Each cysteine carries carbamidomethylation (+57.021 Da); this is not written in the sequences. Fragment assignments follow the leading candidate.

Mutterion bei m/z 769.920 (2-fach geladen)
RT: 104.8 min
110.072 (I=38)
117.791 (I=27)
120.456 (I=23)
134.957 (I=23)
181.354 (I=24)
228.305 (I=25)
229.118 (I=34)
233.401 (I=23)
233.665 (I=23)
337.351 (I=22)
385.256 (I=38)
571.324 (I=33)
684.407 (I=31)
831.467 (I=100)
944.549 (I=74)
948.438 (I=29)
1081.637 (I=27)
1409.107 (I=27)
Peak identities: 385.256 y3+ +PIR | 571.324 y5+ +GE | 684.407 y6+ +L | 831.467 y7+ +F | 944.549 y8+ +L | 229.118 b2+ +LD | 110.072 Imm-H
Proposed peptides:
#1 LDAASHLFLGEPIR, probability 90%
Chemical formula: C70H111N19O20
Calculated mass: 1537.8253 Da
Share of listed intensity explained: 56%
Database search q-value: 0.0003
Species: Chlamydomonas reinhardtii
Order not shown by the fragments: L1-D2, A3-H6, G10-E11, P12-R14

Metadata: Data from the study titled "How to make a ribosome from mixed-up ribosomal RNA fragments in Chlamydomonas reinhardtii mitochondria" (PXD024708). Sampled organism(s): Chlamydomonas reinhardtii. Digested with trypsin. The measurements were made on Q Exactive.